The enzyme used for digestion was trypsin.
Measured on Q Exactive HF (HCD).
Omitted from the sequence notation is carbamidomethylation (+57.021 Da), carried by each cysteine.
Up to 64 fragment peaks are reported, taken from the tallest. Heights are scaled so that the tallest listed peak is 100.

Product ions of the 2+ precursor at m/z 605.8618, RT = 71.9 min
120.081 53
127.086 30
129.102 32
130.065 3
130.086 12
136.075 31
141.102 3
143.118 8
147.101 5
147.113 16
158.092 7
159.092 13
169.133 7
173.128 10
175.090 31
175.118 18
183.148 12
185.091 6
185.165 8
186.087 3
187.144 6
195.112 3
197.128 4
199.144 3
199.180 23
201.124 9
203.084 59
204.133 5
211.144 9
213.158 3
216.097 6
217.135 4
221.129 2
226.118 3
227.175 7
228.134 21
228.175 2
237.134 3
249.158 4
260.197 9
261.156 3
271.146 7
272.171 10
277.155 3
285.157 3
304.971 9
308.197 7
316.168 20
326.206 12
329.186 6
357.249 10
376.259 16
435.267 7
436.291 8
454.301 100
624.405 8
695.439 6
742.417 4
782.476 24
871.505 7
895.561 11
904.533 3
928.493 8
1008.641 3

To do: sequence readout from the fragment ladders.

The precursor appears at m/z 605.8618 with charge 2+; its neutral mass is 1209.709 Da.

Here is the y series, read from the C-terminus and starting from water plus a proton (19.018):
y1 147.113: +128.095 = K
y2 260.197: +113.084 = L/I
y3 357.249: +97.052 = P
y4 454.301: +97.052 = P
y6 624.405: +170.104 = maybe A + V, or G + L/I; order not shown
y7 695.439: +71.034 = A
y8 782.476: +87.037 = S
y9 895.561: +113.085 = L/I
y10 1008.641: +113.080 = L/I
Step from the final y ion to the whole peptide (MH+): 202.08 = maybe A + M, or D + S; order not shown

b-ion series, N-terminus onward, starting at 1.007 (a proton):
b2 203.084: +202.077 = maybe A + M, or D + S, or T + T; order not shown
b3 316.168: +113.084 = L/I

These singly charged ions give only part of the sequence: <202.077>LLSA<170.104>PPLK. L is written for L/I.

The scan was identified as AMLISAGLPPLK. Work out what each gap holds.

The gap of 202.077 is AM, calculated 202.078.
The gap of 170.104 is GL, calculated 170.106.
The whole peptide comes to 1209.716 Da, against 1209.709 measured.

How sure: 0.99
Interpreted peaks:
454.301	y4
203.084	b2
129.102	y1-18
175.090	a2
782.476	y8
316.168	b3
147.113	y1
130.086	y1-17
895.561	y9
357.249	y3
260.197	y2
624.405	y6
436.291	y4-18
308.197	LPP internal
216.097	SAG internal
695.439	y7
1008.641	y10